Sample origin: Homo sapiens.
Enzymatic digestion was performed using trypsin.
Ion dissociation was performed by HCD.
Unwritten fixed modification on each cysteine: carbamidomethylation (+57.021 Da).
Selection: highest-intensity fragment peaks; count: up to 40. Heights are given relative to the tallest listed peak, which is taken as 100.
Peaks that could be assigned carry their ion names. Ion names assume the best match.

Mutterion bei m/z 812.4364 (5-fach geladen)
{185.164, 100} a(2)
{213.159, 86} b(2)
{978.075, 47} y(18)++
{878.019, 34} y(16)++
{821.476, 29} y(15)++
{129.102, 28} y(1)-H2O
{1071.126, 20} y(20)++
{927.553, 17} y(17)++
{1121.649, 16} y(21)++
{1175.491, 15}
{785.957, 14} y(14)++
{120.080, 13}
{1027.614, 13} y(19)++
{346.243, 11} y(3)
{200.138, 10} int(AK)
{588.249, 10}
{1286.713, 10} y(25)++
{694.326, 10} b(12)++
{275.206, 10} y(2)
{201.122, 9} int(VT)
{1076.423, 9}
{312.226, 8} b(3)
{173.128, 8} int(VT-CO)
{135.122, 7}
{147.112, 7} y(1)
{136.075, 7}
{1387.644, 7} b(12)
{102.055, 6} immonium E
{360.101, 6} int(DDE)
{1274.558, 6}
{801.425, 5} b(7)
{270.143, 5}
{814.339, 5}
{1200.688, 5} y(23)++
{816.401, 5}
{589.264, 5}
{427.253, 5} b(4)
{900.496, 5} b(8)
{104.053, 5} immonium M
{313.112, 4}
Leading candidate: VLVDMSRVQDDEVGDGTTSVTVLAAELLREAESLIAKK (99%)
Modifications: none
Elemental formula: C173H297N47O62S
Calculated monoisotopic mass: 4057.1253 Da
Precursor mass error: +5.0 ppm
Protein: T-complex protein 1 subunit beta (CCT2, P78371)
Protein positions: 83-120
Organism: Homo sapiens
Order taken from the database: V1-L2, M5-R7, Q9-E12, G14-D15, G16-T17, A25-I35